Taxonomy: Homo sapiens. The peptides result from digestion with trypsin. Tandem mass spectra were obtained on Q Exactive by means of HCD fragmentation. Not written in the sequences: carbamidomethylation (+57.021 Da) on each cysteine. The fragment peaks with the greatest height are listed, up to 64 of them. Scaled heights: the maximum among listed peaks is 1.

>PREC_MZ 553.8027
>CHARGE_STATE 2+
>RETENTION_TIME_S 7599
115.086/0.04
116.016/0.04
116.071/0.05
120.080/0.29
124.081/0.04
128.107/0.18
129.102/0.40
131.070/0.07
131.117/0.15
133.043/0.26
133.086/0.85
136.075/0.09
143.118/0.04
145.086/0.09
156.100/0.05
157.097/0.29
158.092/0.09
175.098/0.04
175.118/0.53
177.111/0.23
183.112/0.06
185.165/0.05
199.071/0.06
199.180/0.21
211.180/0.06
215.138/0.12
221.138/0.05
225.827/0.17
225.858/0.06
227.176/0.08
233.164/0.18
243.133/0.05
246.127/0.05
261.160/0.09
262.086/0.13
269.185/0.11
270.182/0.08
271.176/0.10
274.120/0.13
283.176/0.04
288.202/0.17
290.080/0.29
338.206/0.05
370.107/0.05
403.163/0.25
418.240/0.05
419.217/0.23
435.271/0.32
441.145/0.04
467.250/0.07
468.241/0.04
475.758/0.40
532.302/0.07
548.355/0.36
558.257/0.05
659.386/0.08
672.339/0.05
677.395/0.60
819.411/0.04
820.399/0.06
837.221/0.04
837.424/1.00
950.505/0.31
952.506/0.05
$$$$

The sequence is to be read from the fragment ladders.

Charge 2+ and m/z 553.8027 put the neutral mass of the precursor at 1105.591 Da.

y ladder as read from the C-terminus, with water plus a proton (19.018) as the base:
y1 175.118: +156.100 = R
y2 288.202: +113.084 = L/I
y3 435.271: +147.069 = F
y4 548.355: +113.084 = L/I
y5 677.395: +129.040 = E
y6 837.424: +160.029 = C(+57.02)
y7 950.505: +113.081 = L/I
From the final y ion to the whole peptide (MH+): 156.09 = a mass that would fit R, or G + V

b series (read from the N-terminus; start 1.007, a proton):
b? 157.097: +156.090 = a mass that would fit R, or G + V
b? 270.182: +113.085 = L/I
b? 672.339: +402.157 = a stretch of undetermined residues
b? 819.411: +147.072 = F
Taking water and the last b ion from MH+ leaves 269.18 = a mass that would fit L/I + R

What the steps support is (156.090 Da)LCELFLR; they leave the rest open. Any L could be I.

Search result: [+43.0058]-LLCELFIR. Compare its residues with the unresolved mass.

156.090 = [+43.0058]-L (calculated 156.090)
Calculated mass 1105.595 Da; observed 1105.591 Da.

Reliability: high, 90%
What each peak is: y1 = 175.118, y2 = 288.202, y3 = 435.271, y4 = 548.355, y5 = 677.395, y6 = 837.424, y6²⁺ = 419.217, y7 = 950.505, y7²⁺ = 475.758, b1 = 157.097, b2 = 270.182, b5 = 672.339, b6 = 819.411, y1-NH3 = 158.092, y2-NH3 = 271.176, y3-NH3 = 418.240, y5-H2O = 659.386, y6-NH3 = 820.399, y7-NH3²⁺ = 467.250, a1 = 129.102, internal EL-CO = 215.138, internal LF-CO = 233.164, internal EL = 243.133, internal LC-CO = 246.127, internal LF = 261.160, internal CE-CO = 262.086, internal LC = 274.120, internal CE = 290.080, internal LCE = 403.163, imm F = 120.080, imm C(cam) = 133.043